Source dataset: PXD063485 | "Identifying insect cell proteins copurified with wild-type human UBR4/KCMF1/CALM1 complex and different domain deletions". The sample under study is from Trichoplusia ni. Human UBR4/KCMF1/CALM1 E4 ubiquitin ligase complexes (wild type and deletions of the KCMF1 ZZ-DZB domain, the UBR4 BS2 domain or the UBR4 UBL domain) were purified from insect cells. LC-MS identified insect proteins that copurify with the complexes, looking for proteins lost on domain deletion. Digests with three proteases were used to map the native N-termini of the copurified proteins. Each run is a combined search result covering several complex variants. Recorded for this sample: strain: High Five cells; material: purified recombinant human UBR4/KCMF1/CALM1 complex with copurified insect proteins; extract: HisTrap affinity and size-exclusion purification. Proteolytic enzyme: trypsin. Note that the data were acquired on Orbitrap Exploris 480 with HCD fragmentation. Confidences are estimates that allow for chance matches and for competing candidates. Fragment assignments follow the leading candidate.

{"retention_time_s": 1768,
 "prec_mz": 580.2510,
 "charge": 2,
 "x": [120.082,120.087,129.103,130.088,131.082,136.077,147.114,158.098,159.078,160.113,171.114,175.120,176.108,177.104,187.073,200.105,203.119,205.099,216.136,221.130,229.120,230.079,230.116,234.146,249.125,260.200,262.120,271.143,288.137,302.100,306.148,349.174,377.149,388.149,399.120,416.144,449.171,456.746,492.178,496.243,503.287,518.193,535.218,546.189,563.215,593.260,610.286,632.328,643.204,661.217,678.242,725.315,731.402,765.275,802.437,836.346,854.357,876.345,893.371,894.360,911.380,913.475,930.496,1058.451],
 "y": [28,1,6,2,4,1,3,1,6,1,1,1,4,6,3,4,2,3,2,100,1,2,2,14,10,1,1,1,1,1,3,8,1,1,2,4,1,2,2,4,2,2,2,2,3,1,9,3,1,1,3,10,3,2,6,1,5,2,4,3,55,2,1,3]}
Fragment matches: y1 (147.114), y2 (234.146), y3 (349.174), y4 (496.243), y5 (610.286), y6 (725.315), y7 (854.357), y8 (911.380), y9 (1058.451), b2 (249.125), b3 (306.148), y1-H2O (129.103), y1-NH3 (130.088), y2-H2O (216.136), y5-NH3 (593.260), y7-H2O (836.346), y8-H2O (893.371), y8-NH3 (894.360), b3-H2O (288.137), a2 (221.130), int. GE-CO (159.078), int. FG-CO (177.104), int. GE (187.073), int. FG (205.099), int. DN (230.079), int. NF (262.120), int. GED (302.100), int. DNF (377.149), int. GEDN (416.144), int. FGED (449.171), int. DNFD (492.178), imm(F) (120.082)
Proposed peptides:
1. TFGEDNFDSK	very high
Elemental formula: C50H70N12O20 | Calculated monoisotopic mass: 1158.4829 Da | Precursor mass error: +3.9 ppm | Bond coverage: 9 of 9 | Protein's organism: Trichoplusia ni | Neutral mass: 1158.487 Da | Stretches of unproven order: none